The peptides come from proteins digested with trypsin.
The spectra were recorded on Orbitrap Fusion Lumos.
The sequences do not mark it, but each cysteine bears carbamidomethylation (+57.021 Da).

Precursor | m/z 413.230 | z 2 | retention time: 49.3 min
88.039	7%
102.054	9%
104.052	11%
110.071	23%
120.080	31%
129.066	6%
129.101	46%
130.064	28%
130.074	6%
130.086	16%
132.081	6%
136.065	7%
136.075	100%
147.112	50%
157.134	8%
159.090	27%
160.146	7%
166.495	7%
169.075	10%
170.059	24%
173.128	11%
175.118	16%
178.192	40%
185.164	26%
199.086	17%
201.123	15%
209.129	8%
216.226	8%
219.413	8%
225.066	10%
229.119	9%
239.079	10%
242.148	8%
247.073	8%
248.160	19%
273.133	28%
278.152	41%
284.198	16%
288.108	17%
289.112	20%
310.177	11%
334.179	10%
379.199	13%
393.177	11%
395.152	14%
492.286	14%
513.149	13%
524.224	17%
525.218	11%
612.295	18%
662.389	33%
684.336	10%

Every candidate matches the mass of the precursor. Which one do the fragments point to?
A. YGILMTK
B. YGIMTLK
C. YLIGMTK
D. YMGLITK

The peptide is YGILMTK (A).

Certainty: 98%
Peak labels: 104.052 is immonium M | 129.101 is y(1)-H2O | 130.086 is y(1)-NH3 | 136.075 is immonium Y | 147.112 is y(1) | 248.160 is y(2) | 284.198 is internal GIL | 334.179 is b(3) | 379.199 is y(3) | 492.286 is y(4) | 662.389 is y(6)